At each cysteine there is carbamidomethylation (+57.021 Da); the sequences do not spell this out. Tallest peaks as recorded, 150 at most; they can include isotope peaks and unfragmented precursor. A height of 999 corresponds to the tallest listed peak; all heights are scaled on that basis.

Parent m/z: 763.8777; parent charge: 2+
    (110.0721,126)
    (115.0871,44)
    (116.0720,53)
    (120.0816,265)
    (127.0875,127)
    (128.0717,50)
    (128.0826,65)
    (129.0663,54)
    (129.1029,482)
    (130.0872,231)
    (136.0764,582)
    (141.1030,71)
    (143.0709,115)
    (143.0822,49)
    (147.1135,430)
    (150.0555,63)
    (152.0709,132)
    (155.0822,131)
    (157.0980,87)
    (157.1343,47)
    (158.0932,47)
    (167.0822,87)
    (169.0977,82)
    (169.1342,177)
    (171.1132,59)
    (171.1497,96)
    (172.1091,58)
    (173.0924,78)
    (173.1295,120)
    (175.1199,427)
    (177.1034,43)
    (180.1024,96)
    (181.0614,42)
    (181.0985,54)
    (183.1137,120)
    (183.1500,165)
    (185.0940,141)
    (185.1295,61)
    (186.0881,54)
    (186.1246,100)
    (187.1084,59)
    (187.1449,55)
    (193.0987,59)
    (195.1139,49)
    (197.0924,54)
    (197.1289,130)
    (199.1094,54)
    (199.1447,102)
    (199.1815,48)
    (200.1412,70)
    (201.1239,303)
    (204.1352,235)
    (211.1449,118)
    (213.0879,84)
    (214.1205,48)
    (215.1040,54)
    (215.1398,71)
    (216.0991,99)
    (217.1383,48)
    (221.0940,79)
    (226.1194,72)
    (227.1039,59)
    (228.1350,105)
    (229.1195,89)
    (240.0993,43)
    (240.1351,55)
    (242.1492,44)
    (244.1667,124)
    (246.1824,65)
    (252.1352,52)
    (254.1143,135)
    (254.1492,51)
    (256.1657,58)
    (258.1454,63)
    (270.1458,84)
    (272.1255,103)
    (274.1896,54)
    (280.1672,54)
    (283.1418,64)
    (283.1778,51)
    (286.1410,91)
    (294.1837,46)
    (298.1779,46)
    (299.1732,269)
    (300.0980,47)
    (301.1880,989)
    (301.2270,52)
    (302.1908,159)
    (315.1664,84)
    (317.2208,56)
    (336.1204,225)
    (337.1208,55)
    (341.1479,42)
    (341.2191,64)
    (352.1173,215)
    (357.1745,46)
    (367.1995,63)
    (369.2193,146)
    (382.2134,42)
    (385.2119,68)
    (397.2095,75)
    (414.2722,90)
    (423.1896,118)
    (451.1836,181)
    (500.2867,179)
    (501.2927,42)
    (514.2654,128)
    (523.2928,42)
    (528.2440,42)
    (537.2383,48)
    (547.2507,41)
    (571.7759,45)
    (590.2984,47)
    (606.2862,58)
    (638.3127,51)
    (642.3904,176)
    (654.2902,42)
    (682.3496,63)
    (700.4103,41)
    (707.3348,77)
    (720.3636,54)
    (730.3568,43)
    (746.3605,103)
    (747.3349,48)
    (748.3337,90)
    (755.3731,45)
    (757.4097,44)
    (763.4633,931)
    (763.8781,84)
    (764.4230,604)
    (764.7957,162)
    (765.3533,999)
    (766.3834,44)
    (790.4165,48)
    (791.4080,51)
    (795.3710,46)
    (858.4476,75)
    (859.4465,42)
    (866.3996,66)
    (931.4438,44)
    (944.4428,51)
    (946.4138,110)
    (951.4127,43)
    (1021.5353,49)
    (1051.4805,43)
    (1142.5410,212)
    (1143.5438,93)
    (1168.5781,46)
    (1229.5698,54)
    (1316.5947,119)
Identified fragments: no assignments
Candidate: unidentified
Neutral mass: 1525.741 Da

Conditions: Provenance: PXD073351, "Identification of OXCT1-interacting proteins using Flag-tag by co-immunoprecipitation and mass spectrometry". Sample species: Homo sapiens. Sample conditions: strain: Huh7; material: cells; extract: Flag immunoprecipitate, in-gel trypsin digest. Proteins were digested with trypsin. Mass spectrometer Q Exactive HF-X, fragmentation HCD.